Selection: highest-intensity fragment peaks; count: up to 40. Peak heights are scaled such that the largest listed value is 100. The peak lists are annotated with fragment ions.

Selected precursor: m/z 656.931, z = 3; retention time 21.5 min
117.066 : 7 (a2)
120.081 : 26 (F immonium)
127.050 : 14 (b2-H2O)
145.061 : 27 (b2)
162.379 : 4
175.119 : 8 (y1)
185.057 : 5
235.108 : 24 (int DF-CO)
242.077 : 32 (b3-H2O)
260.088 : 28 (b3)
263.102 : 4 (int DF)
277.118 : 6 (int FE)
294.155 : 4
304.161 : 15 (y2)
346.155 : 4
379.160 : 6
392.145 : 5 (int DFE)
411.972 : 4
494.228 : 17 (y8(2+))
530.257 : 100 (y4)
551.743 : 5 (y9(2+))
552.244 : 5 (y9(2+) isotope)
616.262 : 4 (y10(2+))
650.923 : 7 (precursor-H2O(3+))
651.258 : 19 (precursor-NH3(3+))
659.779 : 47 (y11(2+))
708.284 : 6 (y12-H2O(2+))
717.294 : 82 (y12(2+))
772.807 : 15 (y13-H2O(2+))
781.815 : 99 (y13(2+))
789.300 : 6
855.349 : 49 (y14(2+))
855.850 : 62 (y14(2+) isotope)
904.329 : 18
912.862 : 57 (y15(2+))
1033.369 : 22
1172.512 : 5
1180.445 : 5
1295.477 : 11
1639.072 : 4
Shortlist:
1. GSDFEDSEDREGDPEER [99%]
Mods: none; Backbone bonds with an ion: 11 of 16; Protein match: Zinc finger protein 697 (ZNF697, Q5TEC3); Location: 21-37; Protein's organism: Homo sapiens; Residues whose order the peaks leave open: G1-S2, R10-D13, P14-E15

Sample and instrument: The analysed material came from Homo sapiens. Recorded for this sample: strain: U2OS; material: cells; method: Q Exactive HF; fraction: F0. The spectra were recorded with HCD fragmentation.